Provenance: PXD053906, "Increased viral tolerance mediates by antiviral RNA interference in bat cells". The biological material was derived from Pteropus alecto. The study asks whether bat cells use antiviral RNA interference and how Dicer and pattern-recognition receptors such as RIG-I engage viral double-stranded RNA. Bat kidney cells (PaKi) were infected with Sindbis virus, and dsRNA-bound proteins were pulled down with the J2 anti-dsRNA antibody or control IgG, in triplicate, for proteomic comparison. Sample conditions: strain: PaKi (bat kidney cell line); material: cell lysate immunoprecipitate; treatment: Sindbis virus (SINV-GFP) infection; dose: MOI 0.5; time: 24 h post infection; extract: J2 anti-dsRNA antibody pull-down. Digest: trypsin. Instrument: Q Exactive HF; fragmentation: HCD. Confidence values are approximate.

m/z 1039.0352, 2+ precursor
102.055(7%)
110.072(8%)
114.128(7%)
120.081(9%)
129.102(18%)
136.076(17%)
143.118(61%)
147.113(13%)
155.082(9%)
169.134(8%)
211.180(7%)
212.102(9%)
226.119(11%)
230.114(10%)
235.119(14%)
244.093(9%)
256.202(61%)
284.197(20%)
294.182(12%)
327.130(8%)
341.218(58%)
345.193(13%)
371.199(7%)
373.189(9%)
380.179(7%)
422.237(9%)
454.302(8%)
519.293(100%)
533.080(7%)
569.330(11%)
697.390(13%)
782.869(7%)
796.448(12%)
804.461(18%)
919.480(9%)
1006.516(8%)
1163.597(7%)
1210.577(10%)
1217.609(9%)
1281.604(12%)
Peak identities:
147.113 → y(1) +K
294.182 → y(2) +F
422.237 → y(4) +GA
519.293 → y(5) +P
804.461 → y(8) +TAL
919.480 → y(9) +D
1006.516 → y(10) +S
1210.577 → y(12) +GM(+15.99)
1281.604 → y(13) +A
284.197 → b(2) +(+57.02)-II
341.218 → b(3) +G
454.302 → b(4) +L
569.330 → b(5) +D
697.390 → b(6) +Q
796.448 → b(7) +V
129.102 → y(1)-H2O
1217.609 → y(13)-CH4SO
143.118 → a(1)
256.202 → a(2)
155.082 → internal PG
226.119 → internal PGA
244.093 → internal DQ
373.189 → internal PGAF
120.081 → immonium F
Leading candidate: (+57.02)-IIGLDQVAGM(+15.99)SDTALPGAFK 0.75; else something unlisted 0.25
Measured neutral mass: 2076.056 Da